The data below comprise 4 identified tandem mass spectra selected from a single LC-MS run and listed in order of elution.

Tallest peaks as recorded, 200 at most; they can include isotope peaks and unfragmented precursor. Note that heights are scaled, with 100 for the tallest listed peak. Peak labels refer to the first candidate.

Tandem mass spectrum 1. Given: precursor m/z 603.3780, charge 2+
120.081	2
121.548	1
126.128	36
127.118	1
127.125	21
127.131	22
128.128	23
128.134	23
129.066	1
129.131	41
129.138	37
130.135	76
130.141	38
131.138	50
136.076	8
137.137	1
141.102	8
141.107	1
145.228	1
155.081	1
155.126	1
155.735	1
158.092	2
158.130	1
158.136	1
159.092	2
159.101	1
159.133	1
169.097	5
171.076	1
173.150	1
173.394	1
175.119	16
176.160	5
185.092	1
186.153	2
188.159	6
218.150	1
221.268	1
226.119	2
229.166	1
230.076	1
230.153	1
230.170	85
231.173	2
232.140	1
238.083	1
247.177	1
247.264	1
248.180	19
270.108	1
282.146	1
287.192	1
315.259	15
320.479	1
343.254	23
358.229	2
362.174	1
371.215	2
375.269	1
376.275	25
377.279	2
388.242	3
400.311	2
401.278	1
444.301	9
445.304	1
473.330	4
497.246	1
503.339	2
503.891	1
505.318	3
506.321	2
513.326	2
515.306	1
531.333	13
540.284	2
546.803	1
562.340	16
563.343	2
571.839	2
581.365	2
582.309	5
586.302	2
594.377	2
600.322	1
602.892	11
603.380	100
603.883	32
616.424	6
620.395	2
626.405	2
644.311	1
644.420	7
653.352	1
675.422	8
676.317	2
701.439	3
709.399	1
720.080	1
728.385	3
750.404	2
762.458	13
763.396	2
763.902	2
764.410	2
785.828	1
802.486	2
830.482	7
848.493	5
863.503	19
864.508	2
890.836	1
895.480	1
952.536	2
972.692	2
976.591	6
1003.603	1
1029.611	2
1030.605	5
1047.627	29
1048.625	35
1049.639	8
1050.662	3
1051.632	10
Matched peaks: {"376.275": "y1", "505.318": "y2", "562.340": "y3", "675.422": "y4", "762.458": "y5", "863.503": "y6", "343.254": "b1", "444.301": "b2", "531.333": "b3", "644.420": "b4", "701.439": "b5", "830.482": "b6", "513.326": "b3-H2O", "626.405": "b4-H2O", "315.259": "a1", "503.339": "a3", "616.424": "a4", "802.486": "a6", "594.377": "prec-H2O^2", "603.380": "prec^2", "230.170": "tag ion", "126.128": "reporter", "127.125": "reporter", "127.131": "reporter", "128.128": "reporter", "128.134": "reporter", "129.131": "reporter", "129.138": "reporter", "130.135": "reporter", "130.141": "reporter", "131.138": "reporter", "231.173": "tag ion M+1", "377.279": "y1 M+1", "445.304": "b2 M+1", "506.321": "y2 M+1", "563.343": "y3 M+1", "603.883": "prec^2 M+1", "864.508": "y6 M+1"}
Leading candidate: [+229.1629]-LTSLGEK[+229.1629]
Match confidence: 99%
Calculated monoisotopic mass: 1204.7433 Da | Bonds covered: 6 of 6 | Observed mass: 1204.741 Da | Order taken from the database: none

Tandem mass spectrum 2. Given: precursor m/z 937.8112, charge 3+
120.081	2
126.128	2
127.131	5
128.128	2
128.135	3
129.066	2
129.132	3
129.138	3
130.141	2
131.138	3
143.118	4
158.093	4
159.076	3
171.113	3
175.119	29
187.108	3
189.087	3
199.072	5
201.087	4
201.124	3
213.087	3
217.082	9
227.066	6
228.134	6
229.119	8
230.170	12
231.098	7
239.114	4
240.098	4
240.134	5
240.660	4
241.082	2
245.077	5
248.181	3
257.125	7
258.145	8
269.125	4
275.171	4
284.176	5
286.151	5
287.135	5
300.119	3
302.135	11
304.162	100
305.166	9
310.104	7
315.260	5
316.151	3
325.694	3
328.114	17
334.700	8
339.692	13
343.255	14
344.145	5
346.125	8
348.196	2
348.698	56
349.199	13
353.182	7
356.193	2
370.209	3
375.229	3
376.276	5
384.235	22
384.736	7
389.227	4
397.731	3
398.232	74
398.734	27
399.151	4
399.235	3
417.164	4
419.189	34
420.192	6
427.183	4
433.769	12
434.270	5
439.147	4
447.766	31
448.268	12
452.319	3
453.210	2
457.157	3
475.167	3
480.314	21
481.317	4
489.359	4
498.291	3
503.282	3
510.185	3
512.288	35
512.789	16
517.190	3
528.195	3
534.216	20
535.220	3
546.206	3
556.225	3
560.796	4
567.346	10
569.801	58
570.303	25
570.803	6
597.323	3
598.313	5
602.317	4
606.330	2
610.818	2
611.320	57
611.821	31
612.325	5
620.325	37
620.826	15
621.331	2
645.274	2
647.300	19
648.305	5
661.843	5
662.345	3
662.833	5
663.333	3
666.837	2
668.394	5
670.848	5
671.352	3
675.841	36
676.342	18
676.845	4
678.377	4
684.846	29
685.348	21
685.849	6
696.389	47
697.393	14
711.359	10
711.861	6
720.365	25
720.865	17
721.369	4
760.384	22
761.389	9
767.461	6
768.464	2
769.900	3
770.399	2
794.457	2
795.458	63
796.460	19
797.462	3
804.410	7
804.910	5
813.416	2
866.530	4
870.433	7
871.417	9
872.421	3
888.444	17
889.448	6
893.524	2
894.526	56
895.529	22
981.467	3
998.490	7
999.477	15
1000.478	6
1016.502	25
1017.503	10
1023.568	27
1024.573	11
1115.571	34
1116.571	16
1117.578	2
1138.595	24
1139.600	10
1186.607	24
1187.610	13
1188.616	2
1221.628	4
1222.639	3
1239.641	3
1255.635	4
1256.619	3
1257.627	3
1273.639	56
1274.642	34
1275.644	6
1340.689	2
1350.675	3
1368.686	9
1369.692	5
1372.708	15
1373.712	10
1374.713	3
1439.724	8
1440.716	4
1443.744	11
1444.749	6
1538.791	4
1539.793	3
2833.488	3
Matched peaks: {"175.119": "y1", "304.162": "y2", "419.189": "y3", "534.216": "y4", "647.300": "y5", "760.384": "y6", "888.444": "y7", "1016.502": "y8", "1115.571": "y9", "1186.607": "y10", "1273.639": "y11", "1372.708": "y12", "1443.744": "y13", "343.255": "b1", "480.314": "b2", "240.660": "b2^2", "567.346": "b3", "284.176": "b3^2", "696.389": "b4", "348.698": "b4^2", "795.458": "b5", "398.232": "b5^2", "894.526": "b6", "447.766": "b6^2", "1023.568": "b7", "512.288": "b7^2", "1138.595": "b8", "569.801": "b8^2", "1239.641": "b9", "620.325": "b9^2", "1368.686": "b10", "684.846": "b10^2", "1439.724": "b11", "720.365": "b11^2", "1538.791": "b12", "769.900": "b12^2", "813.416": "b13^2", "158.093": "y1-NH3", "286.151": "y2-H2O", "287.135": "y2-NH3", "517.190": "y4-NH3", "870.433": "y7-H2O", "871.417": "y7-NH3", "998.490": "y8-H2O", "999.477": "y8-NH3", "1255.635": "y11-H2O", "1256.619": "y11-NH3", "275.171": "b3-H2O^2", "678.377": "b4-H2O", "339.692": "b4-H2O^2", "389.227": "b5-H2O^2", "503.282": "b7-H2O^2", "560.796": "b8-H2O^2", "1221.628": "b9-H2O", "611.320": "b9-H2O^2", "1350.675": "b10-H2O", "675.841": "b10-H2O^2", "711.359": "b11-H2O^2", "804.410": "b13-H2O^2", "315.260": "a1", "452.319": "a2", "668.394": "a4", "767.461": "a5", "866.530": "a6", "1340.689": "a10", "143.118": "internal-AV-CO", "159.076": "internal-SA", "171.113": "internal-AV", "187.108": "internal-VS", "189.087": "internal-SE-CO", "199.072": "internal-SE-H2O", "201.087": "internal-EA", "201.124": "internal-EV-CO", "213.087": "internal-TE-H2O", "217.082": "internal-SE", "227.066": "internal-ED-H2O", "228.134": "internal-VQ", "229.119": "internal-EV", "231.098": "internal-TE", "240.134": "internal-AVS-H2O", "245.077": "internal-ED", "257.125": "internal-QQ", "258.145": "internal-AVS", "302.135": "internal-TEA", "316.151": "internal-SEV", "328.114": "internal-EDT-H2O", "344.145": "internal-VED", "346.125": "internal-EDT", "356.193": "internal-VQQ", "370.209": "internal-QQL", "417.164": "internal-DTEA", "453.210": "internal-HSEV", "475.167": "internal-EDTE", "230.170": "tag ion", "126.128": "reporter", "127.131": "reporter", "128.128": "reporter", "128.135": "reporter", "129.132": "reporter", "129.138": "reporter", "130.141": "reporter", "131.138": "reporter", "305.166": "y2 M+1", "349.199": "b4^2 M+1", "398.734": "b5^2 M+1", "399.235": "b5^2 M+2", "420.192": "y3 M+1", "448.268": "b6^2 M+1", "481.317": "b2 M+1", "512.789": "b7^2 M+1", "535.220": "y4 M+1", "570.303": "b8^2 M+1", "570.803": "b8^2 M+2", "611.821": "b9-H2O^2 M+1", "612.325": "b9-H2O^2 M+2", "620.826": "b9^2 M+1", "621.331": "b9^2 M+2", "648.305": "y5 M+1", "676.342": "b10-H2O^2 M+1", "676.845": "b10-H2O^2 M+2", "685.348": "b10^2 M+1", "685.849": "b10^2 M+2", "697.393": "b4 M+1", "711.861": "b11-H2O^2 M+1", "720.865": "b11^2 M+1", "721.369": "b11^2 M+2", "761.389": "y6 M+1", "768.464": "a5 M+1", "770.399": "b12^2 M+1", "796.460": "b5 M+1", "797.462": "b5 M+2", "804.910": "b13-H2O^2 M+1", "872.421": "y7-NH3 M+1", "889.448": "y7 M+1", "895.529": "b6 M+1", "1000.478": "y8-NH3 M+1", "1017.503": "y8 M+1", "1024.573": "b7 M+1", "1116.571": "y9 M+1", "1117.578": "y9 M+2", "1139.600": "b8 M+1", "1187.610": "y10 M+1", "1188.616": "y10 M+2", "1222.639": "b9-H2O M+1", "1257.627": "y11-NH3 M+1", "1274.642": "y11 M+1", "1275.644": "y11 M+2", "1369.692": "b10 M+1", "1373.712": "y12 M+1", "1374.713": "y12 M+2", "1440.716": "b11 M+1", "1444.749": "y13 M+1", "1539.793": "b12 M+1"}
Leading candidate: [+229.1629]-IHSEVVEDTEAVSAVQQLLDDER
Match confidence: 99%
Calculated monoisotopic mass: 2810.4137 Da | Bonds covered: 22 of 22 | Observed mass: 2810.412 Da | Order taken from the database: none

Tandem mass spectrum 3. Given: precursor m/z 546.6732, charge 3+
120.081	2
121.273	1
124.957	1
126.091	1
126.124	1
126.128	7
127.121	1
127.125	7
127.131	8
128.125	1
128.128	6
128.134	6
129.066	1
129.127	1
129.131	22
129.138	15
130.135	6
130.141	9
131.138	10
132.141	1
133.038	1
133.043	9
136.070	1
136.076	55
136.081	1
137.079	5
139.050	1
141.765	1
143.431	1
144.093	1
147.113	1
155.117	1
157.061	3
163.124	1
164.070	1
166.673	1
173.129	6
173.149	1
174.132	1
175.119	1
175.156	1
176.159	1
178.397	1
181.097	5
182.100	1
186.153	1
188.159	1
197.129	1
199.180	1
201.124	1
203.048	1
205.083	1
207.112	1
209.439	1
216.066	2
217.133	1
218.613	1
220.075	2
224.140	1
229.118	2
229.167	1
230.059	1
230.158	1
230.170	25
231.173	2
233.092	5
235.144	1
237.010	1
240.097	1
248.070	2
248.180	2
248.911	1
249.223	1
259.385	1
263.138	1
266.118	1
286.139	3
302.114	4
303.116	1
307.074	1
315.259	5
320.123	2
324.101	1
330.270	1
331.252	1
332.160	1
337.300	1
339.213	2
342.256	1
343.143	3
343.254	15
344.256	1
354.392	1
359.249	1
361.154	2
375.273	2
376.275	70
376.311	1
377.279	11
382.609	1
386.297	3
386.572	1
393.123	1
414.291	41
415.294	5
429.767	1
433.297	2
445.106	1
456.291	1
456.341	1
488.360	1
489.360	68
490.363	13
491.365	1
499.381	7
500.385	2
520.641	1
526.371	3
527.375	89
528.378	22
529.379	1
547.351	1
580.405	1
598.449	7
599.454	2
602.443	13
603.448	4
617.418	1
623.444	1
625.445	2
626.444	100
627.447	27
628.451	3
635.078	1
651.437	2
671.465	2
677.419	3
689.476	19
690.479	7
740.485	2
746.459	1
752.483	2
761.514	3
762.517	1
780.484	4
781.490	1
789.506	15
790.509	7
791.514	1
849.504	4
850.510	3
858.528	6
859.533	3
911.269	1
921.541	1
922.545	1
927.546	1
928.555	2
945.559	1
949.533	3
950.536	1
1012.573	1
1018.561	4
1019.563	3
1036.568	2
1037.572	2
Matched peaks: {"376.275": "y1", "489.360": "y2", "602.443": "y3", "689.476": "y4", "849.504": "y5", "1012.573": "y6", "343.254": "b1", "414.291": "b2", "527.375": "b3", "626.444": "b4", "789.506": "b5", "949.533": "b6", "1036.568": "b7", "359.249": "y1-NH3", "671.465": "y4-H2O", "1018.561": "b7-H2O", "315.259": "a1", "386.297": "a2", "499.381": "a3", "598.449": "a4", "761.514": "a5", "921.541": "a6", "173.129": "internal-SL-CO", "201.124": "internal-SL", "220.075": "internal-C[+57.0215]S-CO", "230.059": "internal-C[+57.0215]S-H2O", "235.144": "internal-VY-CO", "248.070": "internal-C[+57.0215]S", "263.138": "internal-VY", "324.101": "internal-YC[+57.0215]", "343.143": "internal-C[+57.0215]SL-H2O", "361.154": "internal-C[+57.0215]SL", "133.043": "imm C(cam)", "136.076": "imm Y", "230.170": "tag ion", "126.124": "reporter", "126.128": "reporter", "127.121": "reporter", "127.125": "reporter", "127.131": "reporter", "128.125": "reporter", "128.128": "reporter", "128.134": "reporter", "129.127": "reporter", "129.131": "reporter", "129.138": "reporter", "130.135": "reporter", "130.141": "reporter", "131.138": "reporter", "132.141": "reporter M+1", "137.079": "imm Y M+1", "174.132": "internal-SL-CO M+1", "231.173": "tag ion M+1", "344.256": "b1 M+1", "377.279": "y1 M+1", "415.294": "b2 M+1", "490.363": "y2 M+1", "491.365": "y2 M+2", "500.385": "a3 M+1", "528.378": "b3 M+1", "529.379": "b3 M+2", "599.454": "a4 M+1", "603.448": "y3 M+1", "627.447": "b4 M+1", "628.451": "b4 M+2", "690.479": "y4 M+1", "762.517": "a5 M+1", "790.509": "b5 M+1", "791.514": "b5 M+2", "850.510": "y5 M+1", "922.545": "a6 M+1", "950.536": "b6 M+1", "1019.563": "b7-H2O M+1", "1037.572": "b7 M+1"}
Leading candidate: [+229.1629]-LALVYC[+57.0215]SLIK[+229.1629]
Match confidence: 99%
Calculated monoisotopic mass: 1636.9992 Da | Bonds covered: 9 of 9 | Observed mass: 1636.998 Da | Order taken from the database: none

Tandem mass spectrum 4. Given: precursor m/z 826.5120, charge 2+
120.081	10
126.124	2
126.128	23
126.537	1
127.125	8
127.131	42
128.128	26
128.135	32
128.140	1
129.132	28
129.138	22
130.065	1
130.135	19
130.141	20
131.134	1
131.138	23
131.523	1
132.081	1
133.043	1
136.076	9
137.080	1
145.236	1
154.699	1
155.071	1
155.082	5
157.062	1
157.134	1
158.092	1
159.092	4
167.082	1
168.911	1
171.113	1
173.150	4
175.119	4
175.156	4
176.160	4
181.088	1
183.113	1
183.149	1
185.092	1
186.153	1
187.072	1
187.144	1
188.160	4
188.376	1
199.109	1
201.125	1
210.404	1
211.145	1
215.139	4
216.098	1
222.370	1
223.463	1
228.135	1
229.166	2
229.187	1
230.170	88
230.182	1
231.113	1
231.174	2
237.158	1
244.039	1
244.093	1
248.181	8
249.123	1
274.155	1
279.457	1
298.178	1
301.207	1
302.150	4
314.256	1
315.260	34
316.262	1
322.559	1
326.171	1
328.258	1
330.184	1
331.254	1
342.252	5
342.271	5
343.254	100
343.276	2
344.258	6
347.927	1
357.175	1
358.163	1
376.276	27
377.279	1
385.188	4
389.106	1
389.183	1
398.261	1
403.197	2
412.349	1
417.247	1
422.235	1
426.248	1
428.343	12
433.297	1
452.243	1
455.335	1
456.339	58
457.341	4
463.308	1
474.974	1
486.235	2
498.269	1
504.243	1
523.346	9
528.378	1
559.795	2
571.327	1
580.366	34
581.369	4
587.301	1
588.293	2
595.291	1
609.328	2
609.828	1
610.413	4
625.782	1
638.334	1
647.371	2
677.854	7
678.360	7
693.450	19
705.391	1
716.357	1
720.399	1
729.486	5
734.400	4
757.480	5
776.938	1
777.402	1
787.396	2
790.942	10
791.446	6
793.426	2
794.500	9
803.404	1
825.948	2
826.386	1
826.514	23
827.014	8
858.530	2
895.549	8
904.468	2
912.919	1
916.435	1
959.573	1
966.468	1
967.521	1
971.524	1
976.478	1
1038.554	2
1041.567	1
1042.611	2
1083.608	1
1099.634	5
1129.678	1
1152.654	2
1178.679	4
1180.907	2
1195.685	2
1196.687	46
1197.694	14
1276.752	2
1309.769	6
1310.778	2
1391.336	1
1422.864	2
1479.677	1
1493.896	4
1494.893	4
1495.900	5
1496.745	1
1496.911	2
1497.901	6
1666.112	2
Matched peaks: {"376.276": "y1", "523.346": "y2", "580.366": "y3", "693.450": "y4", "794.500": "y5", "895.549": "y6", "1042.611": "y7", "1099.634": "y8", "1196.687": "y9", "1309.769": "y10", "343.254": "b1", "456.339": "b2", "610.413": "b4", "757.480": "b5", "858.530": "b6", "959.573": "b7", "1129.678": "b9", "1276.752": "b10", "1178.679": "y9-H2O", "315.260": "a1", "428.343": "a2", "729.486": "a5", "826.514": "prec^2", "155.082": "internal-PG", "171.113": "internal-LG", "183.149": "internal-LP-CO", "187.144": "internal-TL-CO", "211.145": "internal-LP", "215.139": "internal-TL", "231.113": "internal-FT-H2O", "249.123": "internal-FT", "302.150": "internal-PGF", "403.197": "internal-PGFT", "504.243": "internal-PGFTT", "120.081": "imm F", "230.170": "tag ion", "126.124": "reporter", "126.128": "reporter", "127.125": "reporter", "127.131": "reporter", "128.128": "reporter", "128.135": "reporter", "128.140": "reporter", "129.132": "reporter", "129.138": "reporter", "130.135": "reporter", "130.141": "reporter", "131.134": "reporter", "131.138": "reporter", "231.174": "tag ion M+1", "316.262": "a1 M+1", "344.258": "b1 M+1", "377.279": "y1 M+1", "457.341": "b2 M+1", "581.369": "y3 M+1", "827.014": "prec^2 M+1", "1197.694": "y9 M+1", "1310.778": "y10 M+1"}
Leading candidate: [+229.1629]-LLPGFTTLGFK[+229.1629]
Match confidence: 99%
Calculated monoisotopic mass: 1651.0115 Da | Bonds covered: 10 of 10 | Observed mass: 1651.009 Da | Order taken from the database: none

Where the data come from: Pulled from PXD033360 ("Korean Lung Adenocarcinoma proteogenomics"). The sample analysed here came from Homo sapiens. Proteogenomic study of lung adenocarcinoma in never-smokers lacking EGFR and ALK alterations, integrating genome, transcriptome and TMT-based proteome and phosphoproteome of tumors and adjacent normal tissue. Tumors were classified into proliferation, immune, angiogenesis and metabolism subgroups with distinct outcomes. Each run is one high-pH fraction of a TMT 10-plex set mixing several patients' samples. Experimental condition: material: lung tissue; clinical group: never-smoker lung adenocarcinoma without EGFR or ALK alteration; extract: tryptic peptides, high-pH reversed-phase fraction, global proteome; fraction: 14. Proteolysis was carried out with trypsin. Recorded with HCD fragmentation (instrument: Q Exactive).